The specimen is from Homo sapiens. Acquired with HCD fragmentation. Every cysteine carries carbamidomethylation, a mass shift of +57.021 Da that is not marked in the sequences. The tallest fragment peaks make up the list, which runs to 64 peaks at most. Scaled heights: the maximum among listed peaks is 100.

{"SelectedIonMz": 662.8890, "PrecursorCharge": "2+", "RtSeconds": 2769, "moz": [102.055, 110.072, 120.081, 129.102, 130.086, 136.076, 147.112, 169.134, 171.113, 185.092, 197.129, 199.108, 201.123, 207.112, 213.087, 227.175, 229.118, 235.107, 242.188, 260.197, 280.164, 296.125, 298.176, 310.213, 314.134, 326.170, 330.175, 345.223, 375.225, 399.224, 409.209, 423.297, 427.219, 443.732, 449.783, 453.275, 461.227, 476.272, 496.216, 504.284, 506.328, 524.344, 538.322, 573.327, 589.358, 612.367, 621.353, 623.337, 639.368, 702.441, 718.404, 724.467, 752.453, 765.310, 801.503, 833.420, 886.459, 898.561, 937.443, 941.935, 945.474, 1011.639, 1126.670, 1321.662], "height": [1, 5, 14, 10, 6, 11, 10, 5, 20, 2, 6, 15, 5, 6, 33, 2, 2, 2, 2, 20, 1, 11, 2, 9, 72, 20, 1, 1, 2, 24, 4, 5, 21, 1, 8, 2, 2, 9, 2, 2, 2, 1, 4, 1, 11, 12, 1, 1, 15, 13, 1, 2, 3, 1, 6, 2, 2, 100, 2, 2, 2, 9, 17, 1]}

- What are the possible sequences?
  * TPDLPVLLTDLK (prob. 99%)

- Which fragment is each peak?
  y1-H2O at 129.102 | y1-NH3 at 130.086 | y1 at 147.112 | internal PV-CO at 169.134 | a2 at 171.113 | internal PD-CO at 185.092 | internal PV at 197.129 | b2 at 199.108 | internal DL-CO at 201.123 | internal PD at 213.087 | internal LL at 227.175 | internal DL at 229.118 | y2-H2O at 242.188 | y2 at 260.197 | b3-H2O at 296.125 | internal LPV at 310.213 | b3 at 314.134 | internal PDL at 326.170 | y3 at 375.225 | a4 at 399.224 | b4-H2O at 409.209 | internal LPVL at 423.297 | b4 at 427.219 | y8²⁺ at 449.783 | y4 at 476.272 | y9²⁺ at 506.328 | internal PVLLT at 524.344 | y5 at 589.358 | y11²⁺ at 612.367 | b6 at 623.337 | internal PVLLTD at 639.368 | y6 at 702.441 | b7-H2O at 718.404 | y7 at 801.503 | y8 at 898.561 | y9 at 1011.639 | y10 at 1126.670

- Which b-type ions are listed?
  b2, b3, b4 and b6.

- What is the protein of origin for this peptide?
  Aldehyde dehydrogenase 1A1 (ALDH1A1, P00352), residues 6 to 17.